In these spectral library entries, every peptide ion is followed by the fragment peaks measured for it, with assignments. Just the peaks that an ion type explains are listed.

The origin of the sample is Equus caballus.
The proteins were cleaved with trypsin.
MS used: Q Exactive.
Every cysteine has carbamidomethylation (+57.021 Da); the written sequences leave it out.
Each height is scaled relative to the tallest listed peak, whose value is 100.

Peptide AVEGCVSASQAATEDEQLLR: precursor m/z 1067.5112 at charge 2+
133.0433:19.84% imm(C(cam)),
143.1180:37.72% a2,
171.1129:45.29% b2,
175.1191:49.41% y1,
218.0596:21.20% int. GC,
286.1400:11.24% int. VEG,
288.2036:17.96% y2,
300.1555:13.44% b3,
329.0917:41.87% int. EGC-H2O,
347.1025:33.86% int. EGC,
401.2882:12.41% y3,
517.2078:19.93% b5,
529.3461:31.88% y4,
658.3892:62.94% y5,
773.4163:27.37% y6,
902.4592:18.75% y7,
1003.5068:44.78% y8,
1074.5431:55.91% y9,
1145.5804:62.50% y10,
1256.6166:14.93% y11-NH3,
1273.6383:26.64% y11,
1360.6727:79.20% y12,
1431.7084:43.48% y13,
1518.7402:100.00% y14,
1617.8060:25.07% y15
Reliability: very high, 99%